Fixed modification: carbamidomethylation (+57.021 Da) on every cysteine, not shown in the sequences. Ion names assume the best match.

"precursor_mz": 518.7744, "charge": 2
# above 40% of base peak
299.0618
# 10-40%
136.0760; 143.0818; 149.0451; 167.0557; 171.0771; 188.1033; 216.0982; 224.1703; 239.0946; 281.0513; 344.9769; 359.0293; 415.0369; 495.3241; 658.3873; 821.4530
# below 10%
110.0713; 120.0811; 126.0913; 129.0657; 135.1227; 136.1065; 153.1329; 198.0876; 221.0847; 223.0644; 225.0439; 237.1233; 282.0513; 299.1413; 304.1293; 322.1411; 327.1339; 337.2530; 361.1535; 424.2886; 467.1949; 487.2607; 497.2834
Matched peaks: {"153.1329": "y1 +K[Label:13C(6)]", "224.1703": "y2 +A", "337.2530": "y3 +I", "424.2886": "y4 +S", "495.3241": "y5 +A", "658.3873": "y6 +Y", "821.4530": "y7 +Y", "216.0982": "b2 +NT", "135.1227": "y1-H2O", "136.1065": "y1-NH3", "198.0876": "b2-H2O", "361.1535": "b3-H2O", "188.1033": "a2", "304.1293": "internal YAS-H2O", "322.1411": "internal YAS", "136.0760": "imm Y"}
Hits:
1) NTYYASIAK[Label:13C(6)] 99%
Elemental formula: C41[13C]6H71N11O15
Calculated monoisotopic mass: 1035.5332 Da
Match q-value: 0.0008
Taxon: Mus musculus
Precursor neutral mass: 1035.534 Da
Order taken from the database: N1-T2

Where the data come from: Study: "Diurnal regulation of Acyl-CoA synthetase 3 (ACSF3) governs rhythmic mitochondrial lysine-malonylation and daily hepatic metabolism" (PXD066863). This one is from Mus musculus. Conditions of this sample: material: liver; genotype: Acsf3 knockdown (sh-Acsf3); time: 21 hour; extract: anti-malonyl-lysine antibody enrichment; spike-in: heavy SILAC liver reference mix. The protease here was trypsin. Data were collected with HCD fragmentation on Orbitrap Exploris 480.